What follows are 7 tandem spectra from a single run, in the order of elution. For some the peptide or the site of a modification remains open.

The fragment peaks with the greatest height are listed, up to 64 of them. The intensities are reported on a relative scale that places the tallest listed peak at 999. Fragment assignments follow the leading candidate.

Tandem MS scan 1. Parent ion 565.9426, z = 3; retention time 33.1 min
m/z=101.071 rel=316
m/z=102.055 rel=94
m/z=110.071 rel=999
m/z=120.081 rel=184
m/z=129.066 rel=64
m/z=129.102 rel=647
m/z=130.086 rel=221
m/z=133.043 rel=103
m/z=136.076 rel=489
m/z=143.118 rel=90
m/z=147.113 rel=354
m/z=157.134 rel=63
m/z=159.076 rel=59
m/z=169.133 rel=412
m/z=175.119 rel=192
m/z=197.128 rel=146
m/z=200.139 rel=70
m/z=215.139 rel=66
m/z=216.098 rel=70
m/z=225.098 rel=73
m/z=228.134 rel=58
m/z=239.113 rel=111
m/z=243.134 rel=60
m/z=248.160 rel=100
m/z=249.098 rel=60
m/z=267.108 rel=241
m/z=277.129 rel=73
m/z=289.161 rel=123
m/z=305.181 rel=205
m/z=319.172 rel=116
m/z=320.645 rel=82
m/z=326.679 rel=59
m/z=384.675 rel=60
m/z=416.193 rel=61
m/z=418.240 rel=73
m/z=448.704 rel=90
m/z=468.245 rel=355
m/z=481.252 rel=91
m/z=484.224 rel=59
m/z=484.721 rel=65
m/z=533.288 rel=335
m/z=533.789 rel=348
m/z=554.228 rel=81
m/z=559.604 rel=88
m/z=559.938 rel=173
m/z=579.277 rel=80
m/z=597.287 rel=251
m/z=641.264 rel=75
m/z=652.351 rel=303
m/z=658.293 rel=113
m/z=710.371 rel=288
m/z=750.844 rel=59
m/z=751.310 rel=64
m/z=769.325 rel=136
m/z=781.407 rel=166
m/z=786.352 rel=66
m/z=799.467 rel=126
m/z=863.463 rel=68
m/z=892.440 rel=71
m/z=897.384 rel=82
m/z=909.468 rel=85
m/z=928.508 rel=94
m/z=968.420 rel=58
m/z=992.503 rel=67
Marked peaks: [(147.113, "y1 +K"), (248.160, "y2 +T"), (305.181, "y3 +G"), (468.245, "y4 +Y"), (597.287, "y5 +E"), (710.371, "y6 +L"), (781.407, "y7 +A"), (909.468, "y8 +Q"), (658.293, "b6"), (786.352, "b7 +Q"), (129.102, "y1-H2O"), (130.086, "y1-NH3"), (579.277, "y5-H2O"), (892.440, "y8-NH3"), (416.193, "b4-H2O"), (277.129, "b5-H2O++"), (641.264, "b6-NH3"), (320.645, "b6-H2O++"), (769.325, "b7-NH3"), (384.675, "b7-H2O++"), (897.384, "b8-NH3"), (448.704, "b8-H2O++"), (968.420, "b9-NH3"), (484.224, "b9-H2O++"), (101.071, "a1"), (559.604, "prec-H2O+++"), (559.938, "prec-NH3+++"), (159.076, "int(GT)"), (215.139, "int(LE-CO)"), (216.098, "int(SQ)"), (225.098, "int(HS)"), (243.134, "int(LE)"), (102.055, "imm. E"), (110.071, "imm. H"), (120.081, "imm. F"), (136.076, "imm. Y"), (484.721, "b9-H2O++ isotope")]
Suggested sequence: QGTFHSQQALEYGTK with an M+1 precursor
Confidence in the match: 90%
Calculated monoisotopic mass: 1693.8060 Da

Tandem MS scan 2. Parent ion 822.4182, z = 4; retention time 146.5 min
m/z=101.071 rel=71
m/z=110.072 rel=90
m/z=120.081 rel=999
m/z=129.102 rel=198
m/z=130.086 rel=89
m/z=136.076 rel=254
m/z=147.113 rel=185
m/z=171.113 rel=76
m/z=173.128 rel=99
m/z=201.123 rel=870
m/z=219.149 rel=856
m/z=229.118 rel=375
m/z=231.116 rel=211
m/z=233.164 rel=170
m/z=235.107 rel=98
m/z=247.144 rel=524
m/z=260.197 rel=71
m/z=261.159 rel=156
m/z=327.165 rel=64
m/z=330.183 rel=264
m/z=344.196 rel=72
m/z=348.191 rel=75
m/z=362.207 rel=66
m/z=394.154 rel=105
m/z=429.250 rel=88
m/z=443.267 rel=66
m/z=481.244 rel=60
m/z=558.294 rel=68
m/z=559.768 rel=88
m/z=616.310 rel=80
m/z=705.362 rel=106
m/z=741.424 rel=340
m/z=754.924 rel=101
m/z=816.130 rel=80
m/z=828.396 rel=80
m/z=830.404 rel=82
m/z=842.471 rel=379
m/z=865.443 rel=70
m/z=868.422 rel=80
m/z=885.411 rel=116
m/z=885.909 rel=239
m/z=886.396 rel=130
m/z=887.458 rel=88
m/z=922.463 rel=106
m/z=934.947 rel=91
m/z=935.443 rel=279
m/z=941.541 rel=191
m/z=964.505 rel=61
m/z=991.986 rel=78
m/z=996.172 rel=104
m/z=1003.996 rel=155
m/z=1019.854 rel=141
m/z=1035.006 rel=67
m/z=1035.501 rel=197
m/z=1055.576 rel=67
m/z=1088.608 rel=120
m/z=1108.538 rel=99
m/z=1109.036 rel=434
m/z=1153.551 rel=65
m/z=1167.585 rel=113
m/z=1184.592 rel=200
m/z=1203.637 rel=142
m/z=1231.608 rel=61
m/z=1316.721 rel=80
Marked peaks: [(147.113, "y1 +K"), (260.197, "y2 +I"), (1167.585, "y10"), (229.118, "b2 +DL"), (1003.996, "b18++"), (129.102, "y1-H2O"), (130.086, "y1-NH3"), (705.362, "y12-H2O++"), (1108.538, "b20-H2O++"), (1109.036, "b20-NH3++"), (201.123, "a2"), (110.072, "imm. H"), (120.081, "imm. F")]
Suggested sequence: DLAGC(cam)IHGLSN(deam)VKLNEHFLNTTDFLDTIK
Confidence in the match: 25%
Other contenders: DLAGC(cam)IHGLSNVKLN(deam)EHFLNTTDFLDTIK, 25%; DLAGC(cam)IHGLSNVKLNEHFLNTTDFLDTIK with an M+1 precursor, 5%; other, 45%

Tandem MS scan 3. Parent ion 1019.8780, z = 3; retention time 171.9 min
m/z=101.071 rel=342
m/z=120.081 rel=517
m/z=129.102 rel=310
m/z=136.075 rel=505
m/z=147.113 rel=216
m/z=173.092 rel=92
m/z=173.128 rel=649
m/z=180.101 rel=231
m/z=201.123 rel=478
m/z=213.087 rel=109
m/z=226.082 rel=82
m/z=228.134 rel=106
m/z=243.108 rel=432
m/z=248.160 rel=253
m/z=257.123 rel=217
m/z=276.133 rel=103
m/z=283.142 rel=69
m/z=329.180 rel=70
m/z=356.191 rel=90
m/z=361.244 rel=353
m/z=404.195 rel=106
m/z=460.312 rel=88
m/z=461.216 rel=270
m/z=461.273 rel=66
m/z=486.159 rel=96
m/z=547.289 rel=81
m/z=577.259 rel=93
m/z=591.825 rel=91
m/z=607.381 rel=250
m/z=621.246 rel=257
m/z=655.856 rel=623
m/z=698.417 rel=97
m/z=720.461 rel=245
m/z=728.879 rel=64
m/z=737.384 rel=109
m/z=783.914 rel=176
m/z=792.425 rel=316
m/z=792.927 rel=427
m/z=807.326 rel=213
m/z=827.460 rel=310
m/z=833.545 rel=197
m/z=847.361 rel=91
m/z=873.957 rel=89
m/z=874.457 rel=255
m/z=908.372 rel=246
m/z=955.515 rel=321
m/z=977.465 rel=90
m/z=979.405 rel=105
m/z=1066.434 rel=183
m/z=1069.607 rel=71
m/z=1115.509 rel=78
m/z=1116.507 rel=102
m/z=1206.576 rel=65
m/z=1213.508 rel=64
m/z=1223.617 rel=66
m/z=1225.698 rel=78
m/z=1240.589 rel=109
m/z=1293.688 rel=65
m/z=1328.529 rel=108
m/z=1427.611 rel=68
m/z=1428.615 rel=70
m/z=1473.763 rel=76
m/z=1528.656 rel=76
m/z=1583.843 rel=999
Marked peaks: [(147.113, "y1 +K"), (248.160, "y2 +T"), (361.244, "y3 +L"), (460.312, "y4 +V"), (607.381, "y5 +F"), (720.461, "y6 +I"), (833.545, "y7 +L"), (1583.843, "y13"), (792.425, "y13++"), (873.957, "y14++ +Y"), (201.123, "b2 +TV"), (329.180, "b3 +Q"), (698.417, "b6 +QKL"), (827.460, "b7 +E"), (955.515, "b8 +Q"), (591.825, "b10++ +LN"), (655.856, "b11++ +Q"), (1473.763, "b12 +Y"), (737.384, "b12++"), (129.102, "y1-H2O"), (783.914, "y13-NH3++"), (728.879, "b12-NH3++"), (173.128, "a2"), (213.087, "int(PD)"), (228.134, "int(VQ)"), (243.108, "int(NQ)"), (257.123, "int(QQ)"), (356.191, "int(VQQ)"), (461.273, "int(FVLT)"), (101.071, "imm. Q"), (120.081, "imm. F"), (136.075, "imm. Y"), (792.927, "y13++ isotope"), (874.457, "y14++ isotope")]
Suggested sequence: TVQQKLEQLNQYPDFNNYLIFVLTK with an M+1 precursor
Confidence in the match: 90%
Calculated monoisotopic mass: 3055.6019 Da

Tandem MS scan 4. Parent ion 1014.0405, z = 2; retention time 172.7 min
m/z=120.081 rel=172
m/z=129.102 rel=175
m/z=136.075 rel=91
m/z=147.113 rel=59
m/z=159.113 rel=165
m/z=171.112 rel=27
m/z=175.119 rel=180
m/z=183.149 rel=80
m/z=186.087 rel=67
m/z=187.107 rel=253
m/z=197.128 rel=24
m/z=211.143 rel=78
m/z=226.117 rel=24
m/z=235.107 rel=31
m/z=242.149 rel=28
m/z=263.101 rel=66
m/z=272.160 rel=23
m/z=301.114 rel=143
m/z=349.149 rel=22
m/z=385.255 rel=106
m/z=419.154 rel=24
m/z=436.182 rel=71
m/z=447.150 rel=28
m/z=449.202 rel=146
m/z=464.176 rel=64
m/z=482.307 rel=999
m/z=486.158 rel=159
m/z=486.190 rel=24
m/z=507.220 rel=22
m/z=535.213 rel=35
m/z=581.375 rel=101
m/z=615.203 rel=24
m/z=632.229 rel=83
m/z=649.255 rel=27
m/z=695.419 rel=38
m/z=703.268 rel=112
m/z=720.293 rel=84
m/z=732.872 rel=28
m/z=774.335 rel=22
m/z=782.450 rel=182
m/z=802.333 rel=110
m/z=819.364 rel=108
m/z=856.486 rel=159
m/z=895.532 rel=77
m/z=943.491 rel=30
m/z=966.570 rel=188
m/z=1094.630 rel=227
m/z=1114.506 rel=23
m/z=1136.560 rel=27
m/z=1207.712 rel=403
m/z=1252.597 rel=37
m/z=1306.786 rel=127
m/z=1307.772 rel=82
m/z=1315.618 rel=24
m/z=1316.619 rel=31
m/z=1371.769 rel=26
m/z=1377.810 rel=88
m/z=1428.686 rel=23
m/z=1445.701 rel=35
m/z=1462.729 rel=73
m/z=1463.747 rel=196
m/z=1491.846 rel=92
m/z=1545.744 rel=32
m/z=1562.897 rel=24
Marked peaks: [(175.119, "y1 +R"), (385.255, "y3 +PL"), (482.307, "y4 +P"), (581.375, "y5 +V"), (695.419, "y6 +N"), (782.450, "y7 +S"), (895.532, "y8 +L"), (966.570, "y9 +A"), (1094.630, "y10 +Q"), (1207.712, "y11 +L"), (1306.786, "y12 +V"), (1377.810, "y13 +A"), (1562.897, "y15 +AN"), (186.087, "b2 +AN"), (301.114, "b3 +D"), (464.176, "b4 +Y"), (535.213, "b5 +A"), (649.255, "b6 +N"), (720.293, "b7 +A"), (819.364, "b8 +V"), (1445.701, "b14"), (447.150, "b4-NH3"), (632.229, "b6-NH3"), (703.268, "b7-NH3"), (802.333, "b8-NH3"), (1114.506, "b11-NH3"), (436.182, "a4"), (507.220, "a5"), (171.112, "int(AV)"), (183.149, "int(PL-CO)"), (197.128, "int(VP)"), (211.143, "int(PL)"), (235.107, "int(YA)"), (242.149, "int(LQ)"), (272.160, "int(ALS)"), (349.149, "int(YAN)"), (136.075, "imm. Y")]
Suggested sequence: ANDYANAVLQALSNVPPLR with an M+1 precursor
Confidence in the match: 90%
Calculated monoisotopic mass: 2025.0643 Da

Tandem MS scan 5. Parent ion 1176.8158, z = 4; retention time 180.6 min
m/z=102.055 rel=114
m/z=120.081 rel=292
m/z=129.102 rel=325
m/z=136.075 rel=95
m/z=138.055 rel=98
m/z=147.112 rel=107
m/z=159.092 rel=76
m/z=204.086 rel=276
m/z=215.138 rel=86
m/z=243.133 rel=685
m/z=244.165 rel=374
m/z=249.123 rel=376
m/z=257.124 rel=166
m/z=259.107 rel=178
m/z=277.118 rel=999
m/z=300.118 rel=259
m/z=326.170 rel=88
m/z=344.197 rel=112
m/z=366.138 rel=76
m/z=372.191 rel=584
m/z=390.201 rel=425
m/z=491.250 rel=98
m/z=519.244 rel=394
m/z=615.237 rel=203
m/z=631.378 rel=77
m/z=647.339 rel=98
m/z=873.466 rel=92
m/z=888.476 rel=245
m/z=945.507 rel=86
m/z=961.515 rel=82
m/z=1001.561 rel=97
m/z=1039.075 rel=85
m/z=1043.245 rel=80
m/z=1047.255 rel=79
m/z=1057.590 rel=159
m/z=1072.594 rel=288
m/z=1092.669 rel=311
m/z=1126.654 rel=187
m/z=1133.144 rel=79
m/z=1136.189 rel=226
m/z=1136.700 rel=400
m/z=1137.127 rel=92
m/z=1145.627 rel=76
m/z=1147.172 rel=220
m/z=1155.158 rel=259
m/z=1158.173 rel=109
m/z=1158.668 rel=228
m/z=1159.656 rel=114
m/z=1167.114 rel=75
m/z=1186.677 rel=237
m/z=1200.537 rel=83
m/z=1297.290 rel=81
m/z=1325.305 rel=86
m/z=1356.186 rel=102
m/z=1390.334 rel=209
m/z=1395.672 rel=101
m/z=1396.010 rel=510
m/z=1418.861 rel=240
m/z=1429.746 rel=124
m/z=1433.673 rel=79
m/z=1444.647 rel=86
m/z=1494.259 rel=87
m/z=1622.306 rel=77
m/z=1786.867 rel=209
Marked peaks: [(147.112, "y1 +K"), (631.378, "y5"), (888.476, "y7 +QE"), (1001.561, "y8 +L"), (1072.594, "y9 +A"), (1356.186, "y22++"), (1325.305, "y32+++"), (1396.010, "y34+++ +PD"), (277.118, "b2 +EF"), (390.201, "b3 +L"), (519.244, "b4 +E"), (129.102, "y1-H2O"), (259.107, "b2-H2O"), (372.191, "b3-H2O"), (102.055, "a1"), (249.123, "a2"), (491.250, "a4"), (215.138, "int(TL)"), (243.133, "int(LE)"), (257.124, "int(QQ)"), (300.118, "int(PDS)"), (615.237, "int(PDSWE)"), (120.081, "imm. F"), (136.075, "imm. Y"), (159.092, "imm. W")]
Suggested sequence: EFLEPDSWETLDQQQFFTEEELKEYEN(deam)IIALQENELKK
Confidence in the match: 35%
Other contenders: EFLEPDSWETLDQQ(deam)QFFTEEELKEYENIIALQENELKK, 20%; EFLEPDSWETLDQQQ(deam)FFTEEELKEYENIIALQENELKK, 15%; EFLEPDSWETLDQ(deam)QQFFTEEELKEYENIIALQENELKK, 15%; other, 15%
The peaks do not settle the modification site.

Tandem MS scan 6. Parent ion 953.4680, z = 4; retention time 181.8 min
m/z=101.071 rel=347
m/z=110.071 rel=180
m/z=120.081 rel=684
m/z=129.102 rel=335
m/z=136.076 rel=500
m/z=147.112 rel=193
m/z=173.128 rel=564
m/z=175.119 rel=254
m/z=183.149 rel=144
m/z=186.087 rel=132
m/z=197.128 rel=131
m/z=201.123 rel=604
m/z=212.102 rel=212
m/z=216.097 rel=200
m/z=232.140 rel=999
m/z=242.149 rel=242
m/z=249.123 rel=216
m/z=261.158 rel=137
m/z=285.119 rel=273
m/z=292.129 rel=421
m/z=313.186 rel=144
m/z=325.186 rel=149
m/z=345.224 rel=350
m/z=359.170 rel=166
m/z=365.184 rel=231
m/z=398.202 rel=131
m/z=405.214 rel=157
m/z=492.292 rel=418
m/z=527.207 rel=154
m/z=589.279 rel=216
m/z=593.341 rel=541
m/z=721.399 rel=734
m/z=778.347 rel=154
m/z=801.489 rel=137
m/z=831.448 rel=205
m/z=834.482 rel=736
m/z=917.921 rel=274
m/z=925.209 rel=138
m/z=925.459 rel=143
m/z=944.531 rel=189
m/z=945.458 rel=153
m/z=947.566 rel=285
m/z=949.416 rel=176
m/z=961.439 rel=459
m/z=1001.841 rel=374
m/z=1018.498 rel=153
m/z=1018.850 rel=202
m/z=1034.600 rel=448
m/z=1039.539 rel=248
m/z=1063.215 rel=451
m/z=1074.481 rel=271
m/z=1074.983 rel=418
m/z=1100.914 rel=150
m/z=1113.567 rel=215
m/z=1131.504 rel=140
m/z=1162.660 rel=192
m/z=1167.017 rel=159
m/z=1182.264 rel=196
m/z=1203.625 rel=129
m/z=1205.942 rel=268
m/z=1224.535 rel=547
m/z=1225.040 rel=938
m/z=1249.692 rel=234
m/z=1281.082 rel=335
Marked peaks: [(175.119, "y1 +R"), (232.140, "y2 +G"), (345.224, "y3 +I"), (492.292, "y4 +F"), (593.341, "y5 +T"), (721.399, "y6 +Q"), (834.482, "y7 +L"), (947.566, "y8 +L"), (1034.600, "y9 +S"), (1162.660, "y10 +Q"), (1249.692, "y11 +S"), (917.921, "b16++"), (961.439, "b17++ +S"), (1074.481, "b19++ +PE"), (1131.504, "b20++ +N"), (1167.017, "b21++ +A"), (778.347, "b21+++"), (1224.535, "b22++ +D"), (1281.082, "b23++ +I"), (173.128, "int(IS-CO)"), (186.087, "int(NA)"), (201.123, "int(IS)"), (216.097, "int(SQ)"), (242.149, "int(QL)"), (249.123, "int(TF)"), (261.158, "int(FI)"), (292.129, "int(FGS)"), (527.207, "int(PENAD)"), (101.071, "imm. Q"), (110.071, "imm. H"), (120.081, "imm. F"), (136.076, "imm. Y"), (1074.983, "b19++ isotope"), (1225.040, "b22++ isotope")]
Suggested sequence: MGPHFYGFGSQLLHFDSPENADISQSLLQTFIGR with an M+1 precursor
Confidence in the match: 90%
Calculated monoisotopic mass: 3808.8308 Da

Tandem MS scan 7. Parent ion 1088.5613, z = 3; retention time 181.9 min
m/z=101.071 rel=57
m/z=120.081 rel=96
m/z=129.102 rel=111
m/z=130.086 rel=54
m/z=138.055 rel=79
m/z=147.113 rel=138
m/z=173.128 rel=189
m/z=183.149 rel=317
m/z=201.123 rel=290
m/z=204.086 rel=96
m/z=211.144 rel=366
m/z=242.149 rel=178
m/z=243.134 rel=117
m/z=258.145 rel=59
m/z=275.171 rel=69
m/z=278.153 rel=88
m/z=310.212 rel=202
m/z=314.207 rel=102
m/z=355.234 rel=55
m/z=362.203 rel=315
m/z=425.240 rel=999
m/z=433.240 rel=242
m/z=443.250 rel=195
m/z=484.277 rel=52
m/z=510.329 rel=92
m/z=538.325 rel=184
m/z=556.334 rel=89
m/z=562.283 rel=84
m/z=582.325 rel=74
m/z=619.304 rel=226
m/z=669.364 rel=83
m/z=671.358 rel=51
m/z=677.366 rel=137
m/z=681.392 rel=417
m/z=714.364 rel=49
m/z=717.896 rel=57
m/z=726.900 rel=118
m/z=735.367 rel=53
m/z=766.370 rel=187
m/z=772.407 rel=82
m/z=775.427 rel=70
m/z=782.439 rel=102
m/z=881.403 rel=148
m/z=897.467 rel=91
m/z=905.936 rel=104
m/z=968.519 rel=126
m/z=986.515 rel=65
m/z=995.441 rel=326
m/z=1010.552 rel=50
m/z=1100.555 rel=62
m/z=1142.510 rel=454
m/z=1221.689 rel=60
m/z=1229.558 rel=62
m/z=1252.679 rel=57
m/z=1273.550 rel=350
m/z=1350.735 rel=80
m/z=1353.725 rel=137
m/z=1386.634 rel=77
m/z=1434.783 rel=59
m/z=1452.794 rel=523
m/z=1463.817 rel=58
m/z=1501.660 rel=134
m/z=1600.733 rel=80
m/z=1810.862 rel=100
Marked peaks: [(147.113, "y1 +K"), (275.171, "y2 +Q"), (362.203, "y3 +S"), (433.240, "y4 +A"), (562.283, "y5 +E"), (619.304, "y6 +G"), (766.370, "y7 +F"), (881.403, "y8 +D"), (995.441, "y9 +N"), (1142.510, "y10 +F"), (1273.550, "y11 +M"), (1386.634, "y12 +I"), (1501.660, "y13 +D"), (1600.733, "y14 +V"), (1810.862, "y16 +PI"), (905.936, "y16++"), (201.123, "b2 +TV"), (314.207, "b3 +L"), (443.250, "b4 +E"), (556.334, "b5 +I"), (671.358, "b6 +D"), (772.407, "b7 +T"), (1353.725, "b12"), (677.366, "b12++"), (1452.794, "b13 +V"), (726.900, "b13++"), (775.427, "b14++ +P"), (129.102, "y1-H2O"), (130.086, "y1-NH3"), (258.145, "y2-NH3"), (425.240, "b4-H2O"), (538.325, "b5-H2O"), (1434.783, "b13-H2O"), (717.896, "b13-H2O++"), (173.128, "a2"), (183.149, "int(PI-CO)"), (211.144, "int(PI)"), (243.134, "int(LE)"), (310.212, "int(VPI)"), (582.325, "int(PKVEQ)"), (669.364, "int(PIVDIM)"), (681.392, "int(PKVEQV)"), (101.071, "imm. Q"), (120.081, "imm. F")]
Suggested sequence: TVLEIDTPKVEQVPIVDIMFNDFGEASQK with an M+1 precursor
Confidence in the match: 90%
Calculated monoisotopic mass: 3261.6479 Da

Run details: The sample was obtained from Homo sapiens. Recorded for this sample: method: strong cation exchange fractionation; extract: strong cation exchange peptide fraction; fraction: SCX fraction X. Enzyme: trypsin. The experiment used HCD for fragmentation.